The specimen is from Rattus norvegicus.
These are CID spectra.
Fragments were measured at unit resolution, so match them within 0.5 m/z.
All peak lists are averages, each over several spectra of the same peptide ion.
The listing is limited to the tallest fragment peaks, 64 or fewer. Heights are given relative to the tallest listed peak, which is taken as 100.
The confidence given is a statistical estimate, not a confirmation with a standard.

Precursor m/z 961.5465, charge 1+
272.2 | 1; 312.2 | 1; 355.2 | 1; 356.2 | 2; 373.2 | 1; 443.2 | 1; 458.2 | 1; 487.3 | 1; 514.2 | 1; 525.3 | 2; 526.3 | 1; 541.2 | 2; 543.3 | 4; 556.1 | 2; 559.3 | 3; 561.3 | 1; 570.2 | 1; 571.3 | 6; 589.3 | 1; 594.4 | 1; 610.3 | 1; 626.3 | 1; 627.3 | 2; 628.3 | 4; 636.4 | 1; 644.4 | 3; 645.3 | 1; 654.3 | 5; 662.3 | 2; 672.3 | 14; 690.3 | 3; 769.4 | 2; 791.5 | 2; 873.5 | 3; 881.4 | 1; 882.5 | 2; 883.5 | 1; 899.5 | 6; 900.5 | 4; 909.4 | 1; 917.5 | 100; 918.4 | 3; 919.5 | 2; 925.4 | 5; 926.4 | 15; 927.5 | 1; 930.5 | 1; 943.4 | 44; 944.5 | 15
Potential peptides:
1. GLFTGLTPR [99%]
Modified residues: none
Monoisotopic mass: 960.5393 Da
Share of listed intensity explained: 25%
Bond coverage: 2 of 8
Order taken from the database: G1-F3, G5-R9
Labelled peaks:
- parent-H2O, 943.4
- b7-H2O, 672.3
- b6-H2O, 571.3
- y5, 543.3
- y6, 644.4
- y6 iso1, 645.3